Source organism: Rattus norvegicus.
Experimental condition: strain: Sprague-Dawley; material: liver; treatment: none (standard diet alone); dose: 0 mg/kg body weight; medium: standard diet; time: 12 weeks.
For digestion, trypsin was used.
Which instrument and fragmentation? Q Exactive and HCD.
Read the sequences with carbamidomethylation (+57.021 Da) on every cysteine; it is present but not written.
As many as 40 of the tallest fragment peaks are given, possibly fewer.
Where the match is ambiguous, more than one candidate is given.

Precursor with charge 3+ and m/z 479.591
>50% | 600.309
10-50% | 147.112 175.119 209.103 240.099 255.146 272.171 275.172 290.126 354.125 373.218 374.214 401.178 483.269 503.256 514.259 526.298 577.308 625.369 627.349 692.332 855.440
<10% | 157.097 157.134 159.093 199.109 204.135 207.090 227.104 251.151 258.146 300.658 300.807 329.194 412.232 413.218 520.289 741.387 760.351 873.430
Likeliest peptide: REDLLNNVAHAGK - high, 99%
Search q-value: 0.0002
Protein match: 4-aminobutyrate aminotransferase, mitochondrial (Abat, P50554)
Neutral mass: 1435.751 Da
Order not fixed by the main ion series: R1-D3
Assignments:
ion	m/z
y1	147.112
y2	204.135
y3-NH3	258.146
y3	275.172
b3	401.178
y4	412.232
y5	483.269
b4	514.259
b5	627.349
b6	741.387
b7	855.440